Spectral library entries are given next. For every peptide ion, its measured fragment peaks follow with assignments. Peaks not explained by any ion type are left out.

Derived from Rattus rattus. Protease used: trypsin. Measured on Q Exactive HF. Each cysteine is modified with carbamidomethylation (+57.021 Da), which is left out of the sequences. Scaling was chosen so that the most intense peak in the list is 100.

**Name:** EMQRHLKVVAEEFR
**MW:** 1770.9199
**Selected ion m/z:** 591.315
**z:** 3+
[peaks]
peak 158.092 I=23 <y1-NH3>
peak 171.148 I=17 <int VV-CO>
peak 175.119 I=62 <y1>
peak 199.144 I=18 <int VV>
peak 201.088 I=15 <int AE>
peak 233.096 I=28 <a2>
peak 251.152 I=14 <int HL>
peak 305.161 I=43 <y2-NH3>
peak 322.187 I=89 <y2>
peak 330.128 I=19 <int AEE>
peak 341.656 I=22 <b5²⁺>
peak 451.235 I=16 <y3>
peak 453.243 I=21 <b7-H2O²⁺>
peak 453.743 I=25 <b7-NH3²⁺>
peak 462.250 I=37 <b7²⁺>
peak 502.780 I=48 <b8-H2O²⁺>
peak 503.274 I=21 <b8-NH3²⁺>
peak 527.242 I=19 <b4-H2O>
peak 545.255 I=52 <b4>
peak 580.272 I=20 <y4>
peak 651.310 I=78 <y5>
peak 664.300 I=22 <b5-H2O>
peak 665.286 I=17 <b5-NH3>
peak 682.313 I=78 <b5>
peak 750.378 I=100 <y6>
peak 767.403 I=36 <a6>
peak 795.398 I=32 <b6>
peak 849.451 I=52 <y7>
Probability correct: 0.98

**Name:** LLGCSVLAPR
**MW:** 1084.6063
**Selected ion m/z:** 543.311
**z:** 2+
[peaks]
peak 86.097 I=100 <Imm-L/I>
peak 133.042 I=5 <Imm-C(cam)>
peak 175.119 I=8 <y1>
peak 199.180 I=36 <a2>
peak 218.057 I=4 <int GC>
peak 227.176 I=8 <b2>
peak 255.145 I=12 <y2-NH3>
peak 272.170 I=11 <y2>
peak 343.208 I=5 <y3>
peak 456.291 I=14 <y4>
peak 555.360 I=7 <y5>
peak 642.390 I=11 <y6>
peak 859.443 I=49 <y8>
Probability correct: 0.99

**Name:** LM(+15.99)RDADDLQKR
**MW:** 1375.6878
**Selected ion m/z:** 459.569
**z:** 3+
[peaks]
peak 101.071 I=17 <Imm-Q>
peak 112.087 I=12 <Imm-R-NH3>
peak 158.092 I=8 <y1-NH3>
peak 175.119 I=100 <y1>
peak 187.071 I=6 <int DA>
peak 207.627 I=12 <y3-NH3²⁺>
peak 266.631 I=6 <b4²⁺>
peak 272.682 I=30 <y4²⁺>
peak 286.187 I=11 <y2-NH3>
peak 303.213 I=50 <y2>
peak 330.194 I=18 <y5²⁺>
peak 353.229 I=7 <b3-CH4SO>
peak 413.263 I=7 <y3-H2O>
peak 414.246 I=25 <y3-NH3>
peak 431.272 I=89 <y3>
peak 438.237 I=13 <prec-CH4SO³⁺>
peak 468.257 I=10 <b4-CH4SO>
peak 532.251 I=7 <b4>
peak 544.356 I=29 <y4>
peak 550.279 I=6 <y9-NH3²⁺>
peak 558.791 I=9 <y9²⁺>
peak 654.320 I=31 <b6-CH4SO>
peak 659.380 I=19 <y5>
peak 718.312 I=6 <b6>
peak 769.346 I=66 <b7-CH4SO>
peak 774.409 I=8 <y6>
peak 833.350 I=21 <b7>
peak 882.425 I=6 <b8-CH4SO>
peak 960.468 I=6 <y8>
Probability correct: 0.99

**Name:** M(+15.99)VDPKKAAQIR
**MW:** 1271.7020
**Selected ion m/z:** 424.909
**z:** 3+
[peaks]
peak 175.119 I=100 <y1>
peak 219.115 I=32 <a2>
peak 298.139 I=34 <b3-CH4SO>
peak 407.767 I=21 <y7²⁺>
peak 416.259 I=19 <y3>
peak 456.288 I=15 <y8²⁺>
peak 487.299 I=33 <y4>
peak 558.332 I=82 <y5>
peak 686.432 I=74 <y6>
peak 814.511 I=24 <y7>
Probability correct: 0.99

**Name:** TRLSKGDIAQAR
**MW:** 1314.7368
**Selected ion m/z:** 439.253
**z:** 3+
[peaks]
peak 101.071 I=11 <Imm-Q>
peak 158.092 I=6 <y1-NH3>
peak 175.119 I=43 <y1>
peak 200.103 I=15 <int AQ>
peak 201.122 I=13 <int LS>
peak 229.129 I=17 <y2-NH3>
peak 241.129 I=28 <b2-NH3>
peak 246.156 I=14 <y2>
peak 258.156 I=18 <b2>
peak 313.192 I=13 <b6-H2O²⁺>
peak 322.198 I=10 <b6²⁺>
peak 357.187 I=16 <y3-NH3>
peak 374.213 I=28 <y3>
peak 379.712 I=39 <b7²⁺>
peak 430.276 I=8 <a4>
peak 445.251 I=100 <y4>
peak 458.269 I=25 <b4>
peak 558.336 I=34 <y5>
peak 586.366 I=9 <b5>
peak 730.380 I=18 <y7>
peak 741.393 I=7 <b7-NH3>
peak 758.410 I=15 <b7>
Probability correct: 0.99